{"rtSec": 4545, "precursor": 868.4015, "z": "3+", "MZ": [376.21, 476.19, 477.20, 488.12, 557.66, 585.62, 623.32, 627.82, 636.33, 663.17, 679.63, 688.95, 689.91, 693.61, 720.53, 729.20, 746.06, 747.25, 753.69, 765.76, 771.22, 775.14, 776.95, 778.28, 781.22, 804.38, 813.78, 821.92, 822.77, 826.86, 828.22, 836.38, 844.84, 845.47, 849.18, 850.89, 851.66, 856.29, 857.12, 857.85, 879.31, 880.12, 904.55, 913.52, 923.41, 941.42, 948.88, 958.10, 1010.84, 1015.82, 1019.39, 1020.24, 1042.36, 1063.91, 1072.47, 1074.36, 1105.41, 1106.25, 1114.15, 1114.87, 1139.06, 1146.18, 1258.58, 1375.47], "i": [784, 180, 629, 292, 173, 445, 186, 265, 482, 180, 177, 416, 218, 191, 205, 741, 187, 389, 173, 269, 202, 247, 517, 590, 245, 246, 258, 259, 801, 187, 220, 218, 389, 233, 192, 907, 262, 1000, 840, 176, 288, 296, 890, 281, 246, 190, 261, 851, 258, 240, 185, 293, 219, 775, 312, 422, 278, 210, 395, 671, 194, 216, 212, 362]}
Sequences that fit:
  (tmt)-QYAN(-nh3)DNGVDGEWTYDDATK(tmt) (30%)
  (tmt)-Q(-nh3)YANDNGVDGEWTYDDATK(tmt) (30%)
  (tmt)-QYANDN(-nh3)GVDGEWTYDDATK(tmt) (5%)
Neutral mass: 2602.183 Da
Explained peaks for the leading candidate: 376.21 = y1; 477.20 = y2; 663.17 = y4; 765.76 = y11 2+; 778.28 = y5; 781.22 = b12 2+; 804.38 = b5; 822.77 = b13-H2O 2+; 904.55 = b14-H2O 2+; 913.52 = b14 2+; 923.41 = y6-H2O; 941.42 = y6; 948.88 = y15-H2O 2+; 958.10 = y15 2+; 1019.39 = b16-H2O 2+; 1042.36 = y7 or y17 2+; 1063.91 = b17 2+; 1074.36 = b8; 1105.41 = b18-H2O 2+; 1114.87 = b18 2+; 1375.47 = b11

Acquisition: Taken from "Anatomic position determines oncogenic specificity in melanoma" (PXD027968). organism=Homo sapiens. Recorded for this sample: strain: WM3918; material: melanoma cells; genotype: CRKL overexpression; extract: anti-V5 immunoprecipitation; multiplexed groups: V5-tagged CRKL bait (6 replicates) and untagged CRKL control (5 replicates). The protein sample was treated with trypsin for digestion. Peptides were fragmented with CID and the spectra were recorded on Orbitrap Fusion Lumos. MS2 resolution: low (0.5 m/z tolerance).